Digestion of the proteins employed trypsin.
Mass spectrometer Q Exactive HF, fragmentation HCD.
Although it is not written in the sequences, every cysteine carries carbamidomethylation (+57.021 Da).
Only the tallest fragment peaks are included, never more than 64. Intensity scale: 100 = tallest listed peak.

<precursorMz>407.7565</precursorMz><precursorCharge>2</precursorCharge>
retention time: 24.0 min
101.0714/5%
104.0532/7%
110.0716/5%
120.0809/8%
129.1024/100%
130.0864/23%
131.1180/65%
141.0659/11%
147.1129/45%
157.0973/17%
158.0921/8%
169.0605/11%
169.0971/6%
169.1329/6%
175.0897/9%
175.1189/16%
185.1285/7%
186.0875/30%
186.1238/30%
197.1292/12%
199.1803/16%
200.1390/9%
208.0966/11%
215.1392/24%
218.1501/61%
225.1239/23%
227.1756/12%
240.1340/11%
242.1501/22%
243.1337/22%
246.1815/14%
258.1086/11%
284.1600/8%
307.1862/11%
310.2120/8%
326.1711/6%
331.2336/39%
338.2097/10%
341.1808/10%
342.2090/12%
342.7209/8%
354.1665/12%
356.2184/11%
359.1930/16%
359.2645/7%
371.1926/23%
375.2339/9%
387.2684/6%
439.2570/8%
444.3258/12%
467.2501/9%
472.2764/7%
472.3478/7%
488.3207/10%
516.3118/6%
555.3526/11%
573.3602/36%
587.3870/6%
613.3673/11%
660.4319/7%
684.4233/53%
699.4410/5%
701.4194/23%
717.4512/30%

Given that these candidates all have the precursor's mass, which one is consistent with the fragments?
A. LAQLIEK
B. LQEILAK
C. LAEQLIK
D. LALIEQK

Answer: B
A count of matched b and y ions gives 3 for A, 7 for B, 3 for C and 3 for D.

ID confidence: very strong
Fragment assignments:
147.1129  y1+
218.1501  y2+
331.2336  y3+
573.3602  y5+
701.4194  y6+
242.1501  b2+
371.1926  b3+
129.1024  y1-H2O+
130.0864  y1-NH3+
200.1390  y2-H2O+
555.3526  y5-H2O+
342.2090  y6-H2O++
225.1239  b2-NH3+
354.1665  b3-NH3+
467.2501  b4-NH3+
338.2097  int EIL-H2O
356.2184  int EIL
101.0714  immonium Q